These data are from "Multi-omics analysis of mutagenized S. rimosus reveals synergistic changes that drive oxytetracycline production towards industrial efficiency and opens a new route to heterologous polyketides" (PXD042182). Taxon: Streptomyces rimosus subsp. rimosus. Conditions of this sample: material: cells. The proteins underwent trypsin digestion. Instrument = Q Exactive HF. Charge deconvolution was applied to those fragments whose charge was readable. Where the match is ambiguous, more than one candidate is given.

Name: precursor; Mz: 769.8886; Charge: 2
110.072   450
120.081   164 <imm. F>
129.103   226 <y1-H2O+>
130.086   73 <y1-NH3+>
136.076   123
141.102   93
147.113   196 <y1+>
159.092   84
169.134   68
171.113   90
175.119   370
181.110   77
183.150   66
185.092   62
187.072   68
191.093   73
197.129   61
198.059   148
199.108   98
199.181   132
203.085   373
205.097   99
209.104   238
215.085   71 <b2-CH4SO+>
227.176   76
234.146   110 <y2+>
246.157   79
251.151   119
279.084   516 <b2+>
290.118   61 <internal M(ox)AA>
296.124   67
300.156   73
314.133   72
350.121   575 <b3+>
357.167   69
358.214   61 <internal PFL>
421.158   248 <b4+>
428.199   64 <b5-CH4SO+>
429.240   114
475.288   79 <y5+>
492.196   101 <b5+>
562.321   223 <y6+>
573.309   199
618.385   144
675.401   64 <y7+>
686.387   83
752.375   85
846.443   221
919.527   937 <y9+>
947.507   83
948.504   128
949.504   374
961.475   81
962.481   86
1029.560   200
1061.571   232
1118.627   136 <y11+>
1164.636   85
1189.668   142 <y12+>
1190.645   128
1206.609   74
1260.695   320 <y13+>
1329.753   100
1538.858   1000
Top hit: MM(ox)AAAQPFLSGAISK - 0.55; M(ox)MAAAQPFLSGAISK - 0.40
Same sequence; the site is what is uncertain.
Protein: Vitamin B12-dependent ribonucleotide reductase (nrdJ, A0ABY3YX39); Location: 652-666; Species: Streptomyces rimosus; Neutral mass: 1537.763 Da